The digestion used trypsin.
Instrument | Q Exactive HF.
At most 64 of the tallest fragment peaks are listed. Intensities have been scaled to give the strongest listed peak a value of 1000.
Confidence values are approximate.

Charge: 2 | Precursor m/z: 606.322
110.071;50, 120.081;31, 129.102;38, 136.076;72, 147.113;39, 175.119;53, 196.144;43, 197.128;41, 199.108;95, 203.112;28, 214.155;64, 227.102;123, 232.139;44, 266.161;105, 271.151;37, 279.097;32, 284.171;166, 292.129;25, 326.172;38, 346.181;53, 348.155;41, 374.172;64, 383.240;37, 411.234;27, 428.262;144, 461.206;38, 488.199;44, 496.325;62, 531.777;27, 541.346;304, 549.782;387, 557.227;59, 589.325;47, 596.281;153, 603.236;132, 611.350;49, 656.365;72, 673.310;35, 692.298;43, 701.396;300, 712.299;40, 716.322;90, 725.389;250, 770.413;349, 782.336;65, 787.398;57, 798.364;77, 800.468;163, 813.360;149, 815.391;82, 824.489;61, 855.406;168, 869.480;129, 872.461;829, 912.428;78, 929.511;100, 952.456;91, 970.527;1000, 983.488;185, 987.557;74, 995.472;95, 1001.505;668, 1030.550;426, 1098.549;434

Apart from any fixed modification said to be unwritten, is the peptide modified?
None to report.

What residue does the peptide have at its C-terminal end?
Lysine, written K.

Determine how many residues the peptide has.
10 amino acid residues.

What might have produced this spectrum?
IPEFNDLVHK - 0.99

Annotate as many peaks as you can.
Imm-H: 110.07
Imm-F: 120.08
y1-H2O: 129.10
y1: 147.11
y2-H2O: 266.16
y2: 284.17
int. PEF: 374.17
y3: 383.24
y4: 496.33
y9 2+: 549.78
y5: 611.35
b6: 716.32
y6: 725.39
y7: 872.46
y8-H2O: 983.49
y8: 1001.51
y9: 1098.55

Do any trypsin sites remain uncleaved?
The peptide contains none.

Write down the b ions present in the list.
b6.

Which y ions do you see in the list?
y1, y2, y3, y4, y5, y6, y7, y8 and y9.

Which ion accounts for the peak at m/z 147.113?
m/z 147.113 is labelled y1, which refers to the last residue (K), charge 1+.